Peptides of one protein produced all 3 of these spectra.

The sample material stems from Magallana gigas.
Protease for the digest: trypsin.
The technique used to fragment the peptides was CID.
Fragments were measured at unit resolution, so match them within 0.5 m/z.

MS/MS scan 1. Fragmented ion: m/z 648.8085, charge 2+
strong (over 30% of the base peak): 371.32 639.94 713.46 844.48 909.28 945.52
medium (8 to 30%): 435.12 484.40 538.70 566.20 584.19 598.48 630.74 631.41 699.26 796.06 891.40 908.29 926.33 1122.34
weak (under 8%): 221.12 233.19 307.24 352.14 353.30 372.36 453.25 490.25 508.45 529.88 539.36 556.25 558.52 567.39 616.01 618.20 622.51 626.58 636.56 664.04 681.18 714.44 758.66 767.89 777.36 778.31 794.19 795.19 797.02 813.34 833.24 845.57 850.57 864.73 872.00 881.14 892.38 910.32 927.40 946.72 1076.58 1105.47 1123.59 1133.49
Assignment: YGMTMDNLPVR (firm, 99%)
Interpreted peaks: y3 (371.32), parent-H2O(2+) (639.94), y6 (713.46), y8 (945.52), y7 (844.48), b8 (926.33), y5 (598.48), y4 (484.40), b8-H2O (908.29), y9(2+) (538.70), b5 (584.19), b5-H2O (566.20), b4-H2O (435.12), b6 (699.26), b4 (453.25), b6-H2O (681.18), y6 M+1 (714.44), y8 M+1 (946.72), y10 (1133.49), y9 (1076.58), y7 M+1 (845.57), b8 M+1 (927.40), y3 M+1 (372.36), b3 (352.14), b7 (813.34), b2 (221.12), b10-NH3 (1105.47), a5 (556.25)

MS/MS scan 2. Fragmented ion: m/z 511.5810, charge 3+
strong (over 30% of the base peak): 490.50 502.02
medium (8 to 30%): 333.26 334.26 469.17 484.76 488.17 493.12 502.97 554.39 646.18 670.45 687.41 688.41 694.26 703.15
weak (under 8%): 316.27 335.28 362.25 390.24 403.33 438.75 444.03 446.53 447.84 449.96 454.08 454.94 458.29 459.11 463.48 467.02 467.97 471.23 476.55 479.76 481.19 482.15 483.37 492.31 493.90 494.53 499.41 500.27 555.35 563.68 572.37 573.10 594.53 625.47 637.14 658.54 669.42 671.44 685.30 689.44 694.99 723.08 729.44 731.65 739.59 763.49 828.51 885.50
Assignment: AGNFKEM(ox)NAAHQAK (firm, 99%)
Interpreted peaks: b9(2+) (490.50), y5 (554.39), y12(2+) (703.15), y11(2+) (646.18), y12(3+) (469.17), y13(3+) (488.17), y4 (483.37), b5-H2O (500.27), y10(2+) (572.37), y5 M+1 (555.35), b12(2+) (658.54), b8(2+) (454.94)

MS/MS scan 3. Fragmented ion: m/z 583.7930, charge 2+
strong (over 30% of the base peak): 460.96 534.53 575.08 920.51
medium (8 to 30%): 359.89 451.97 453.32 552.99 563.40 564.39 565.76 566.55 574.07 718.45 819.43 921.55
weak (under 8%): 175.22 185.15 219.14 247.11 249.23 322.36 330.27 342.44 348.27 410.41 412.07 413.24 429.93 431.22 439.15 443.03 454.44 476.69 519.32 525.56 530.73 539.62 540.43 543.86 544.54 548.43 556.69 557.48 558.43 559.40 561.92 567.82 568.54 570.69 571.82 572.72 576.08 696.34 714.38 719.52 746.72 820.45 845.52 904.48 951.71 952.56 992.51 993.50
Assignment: VFTTHQMFR (firm, 99%)
Interpreted peaks: parent-H2O(2+) (575.08), y7(2+) (460.96), y7 (920.51), y8(2+) (534.53), y5 (718.45), y6 (819.43), y7-H2O(2+) (451.97), y5(2+) (359.89), y7 M+1 (921.55), y3 (453.32), y6(2+) (410.41), y5 M+1 (719.52), y2 (322.36), a2 (219.14), b6 (714.38), y6 M+1 (820.45), b2 (247.11), b7 (845.52), b4-H2O (431.22), b8 (992.51), b3 (348.27), a5 (558.43), y3 M+1 (454.44), y1 (175.22), b8 M+1 (993.50)

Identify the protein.
Uncharacterized protein (CGI_10005411, K1R4R5).

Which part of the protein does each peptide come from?
YGMTMDNLPVR (36-46), AGNFKEMNAAHQAK (47-60), VFTTHQMFR (84-92).

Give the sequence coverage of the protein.
Together they cover 34 out of 100 residues (34%).